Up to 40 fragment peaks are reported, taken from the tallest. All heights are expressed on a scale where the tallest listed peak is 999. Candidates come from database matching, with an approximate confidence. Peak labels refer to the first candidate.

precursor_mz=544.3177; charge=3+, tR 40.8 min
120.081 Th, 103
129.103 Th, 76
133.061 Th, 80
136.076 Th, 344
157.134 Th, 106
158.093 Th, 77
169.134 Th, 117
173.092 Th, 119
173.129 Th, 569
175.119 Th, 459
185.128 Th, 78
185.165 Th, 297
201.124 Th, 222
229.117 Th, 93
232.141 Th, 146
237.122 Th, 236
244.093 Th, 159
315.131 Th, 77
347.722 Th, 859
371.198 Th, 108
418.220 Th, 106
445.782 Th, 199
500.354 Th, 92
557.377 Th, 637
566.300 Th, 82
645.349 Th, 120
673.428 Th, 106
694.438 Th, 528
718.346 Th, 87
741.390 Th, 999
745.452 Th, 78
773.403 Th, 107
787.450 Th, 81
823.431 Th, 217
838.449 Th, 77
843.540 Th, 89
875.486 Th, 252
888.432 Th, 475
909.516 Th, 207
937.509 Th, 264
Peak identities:
y1 +R	175.119
y4 +LVL	500.354
y5 +G	557.377
y6 +H	694.438
y6²⁺	347.722
y8²⁺ +PV	445.782
b6	741.390
b6²⁺	371.198
b7 +P	838.449
b8 +V	937.509
b10²⁺ +HG	566.300
y1-NH3	158.093
a8	909.516
internal EN	244.093
Sequences that fit:
- LRLENDPVHGLVLR - probable, 90%
Mods: none
Elemental formula: C72H123N23O20
Theoretical neutral mass: 1629.9315 Da
Matched intensity: 52%
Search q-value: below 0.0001
Protein's organism: Frankia alni

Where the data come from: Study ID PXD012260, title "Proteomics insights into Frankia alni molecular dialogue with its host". The biological source of the sample is Frankia alni ACN14a. The sample: strain: ACN14a. The peptides come from proteins digested with trypsin. Which instrument? Q Exactive.